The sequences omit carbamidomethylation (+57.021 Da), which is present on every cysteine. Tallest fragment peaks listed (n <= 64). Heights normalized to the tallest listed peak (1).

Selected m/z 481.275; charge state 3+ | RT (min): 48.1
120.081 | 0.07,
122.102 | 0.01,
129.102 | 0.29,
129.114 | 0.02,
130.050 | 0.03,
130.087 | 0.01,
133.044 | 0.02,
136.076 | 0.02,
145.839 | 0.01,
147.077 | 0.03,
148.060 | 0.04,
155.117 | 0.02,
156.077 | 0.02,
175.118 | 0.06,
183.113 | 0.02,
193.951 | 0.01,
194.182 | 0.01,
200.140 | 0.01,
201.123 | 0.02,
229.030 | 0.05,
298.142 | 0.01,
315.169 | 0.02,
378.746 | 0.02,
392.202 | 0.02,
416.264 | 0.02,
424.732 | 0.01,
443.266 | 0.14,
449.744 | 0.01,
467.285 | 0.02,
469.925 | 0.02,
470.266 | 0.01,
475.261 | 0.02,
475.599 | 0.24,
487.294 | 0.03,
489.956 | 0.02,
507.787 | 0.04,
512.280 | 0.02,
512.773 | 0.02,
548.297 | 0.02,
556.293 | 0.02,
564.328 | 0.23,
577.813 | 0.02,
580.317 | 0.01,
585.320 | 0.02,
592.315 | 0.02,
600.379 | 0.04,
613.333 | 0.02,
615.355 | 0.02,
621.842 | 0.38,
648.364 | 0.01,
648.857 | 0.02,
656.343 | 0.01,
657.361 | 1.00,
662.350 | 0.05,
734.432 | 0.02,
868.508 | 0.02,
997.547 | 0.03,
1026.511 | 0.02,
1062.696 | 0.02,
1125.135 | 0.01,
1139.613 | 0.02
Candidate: KADIEERLAQLR
Estimated confidence: very strong
Modifications: none | Monoisotopic mass: 1440.8049 Da | Share of listed intensity explained: 69% | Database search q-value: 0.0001 | Taxon: Homo sapiens | Neutral mass: 1440.803 Da | Order not shown by the fragments: none
Peaks accounted for:
* 657.361 = y11^2+
* 621.842 = y10^2+
* 475.599 = precursor-NH3^3+
* 564.328 = y9^2+
* 443.266 = y7^2+
* 175.118 = y1
* 600.379 = y5
* 507.787 = y8^2+
* 997.547 = y8-NH3
* 487.294 = y4
* 648.857 = y11-NH3^2+
* 183.113 = b2-NH3
* 129.114 = Imm-R
* 613.333 = y10-NH3^2+
* 378.746 = y6^2+
* 868.508 = y7-NH3
* 315.169 = b3
* 577.813 = b10^2+
* 416.264 = y3
* 470.266 = y4-NH3
* 648.364 = y11-H2O^2+
* 298.142 = b3-NH3
* 200.140 = b2

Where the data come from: Sample source (organism): Homo sapiens. Sample conditions: material: frontal cortex; clinical group: Alzheimer's disease. Peptides were generated by digestion with Lys-N. For these measurements the instrument was Orbitrap Eclipse and fragmentation was done by HCD.